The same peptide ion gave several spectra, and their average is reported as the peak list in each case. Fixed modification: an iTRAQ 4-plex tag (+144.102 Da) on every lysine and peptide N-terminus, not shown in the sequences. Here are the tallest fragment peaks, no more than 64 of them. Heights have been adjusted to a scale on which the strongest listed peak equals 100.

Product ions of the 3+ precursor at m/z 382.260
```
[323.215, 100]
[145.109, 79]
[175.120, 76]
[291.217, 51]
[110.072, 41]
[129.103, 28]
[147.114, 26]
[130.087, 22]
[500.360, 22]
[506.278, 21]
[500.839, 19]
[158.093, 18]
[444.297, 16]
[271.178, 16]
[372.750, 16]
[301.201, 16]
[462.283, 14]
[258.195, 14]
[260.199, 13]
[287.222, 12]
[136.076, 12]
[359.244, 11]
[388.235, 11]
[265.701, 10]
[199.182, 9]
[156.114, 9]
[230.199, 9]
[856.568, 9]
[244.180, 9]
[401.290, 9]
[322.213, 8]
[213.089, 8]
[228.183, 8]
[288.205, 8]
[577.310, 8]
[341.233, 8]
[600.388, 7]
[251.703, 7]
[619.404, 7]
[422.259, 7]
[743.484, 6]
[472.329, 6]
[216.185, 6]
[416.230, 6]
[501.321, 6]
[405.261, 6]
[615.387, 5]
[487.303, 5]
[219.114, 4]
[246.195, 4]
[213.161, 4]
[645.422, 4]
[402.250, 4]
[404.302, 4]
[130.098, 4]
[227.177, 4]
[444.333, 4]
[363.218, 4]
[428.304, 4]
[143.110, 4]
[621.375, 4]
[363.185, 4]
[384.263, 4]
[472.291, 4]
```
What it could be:
#1 IKDVLIR - secure, 99%
Modifications: only the fixed ones
Elemental formula: C47[13C]6H97N13[15N]2O12
Calculated monoisotopic mass: 1143.7583 Da
Share of listed intensity explained: 46%
Backbone bonds with an ion: 6 of 6
Peak assignments: intact tag at 145.109, y(1)-NH3 at 158.093, y(1) at 175.120, a(1) at 230.199, b(1) at 258.195, b(2)(2+) at 265.701, y(2)-NH3 at 271.178, y(2) at 288.205, b(3)(2+) at 323.215, b(4)(2+) at 372.750, y(3)-NH3 at 384.263, y(3) at 401.290, y(6)(2+) at 444.297, internal KDV at 487.303, y(4) at 500.360, internal KDVL at 600.388, y(5) at 615.387, b(3) at 645.422

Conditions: Material from Plasmodium falciparum was analysed. Which fragmentation method? HCD.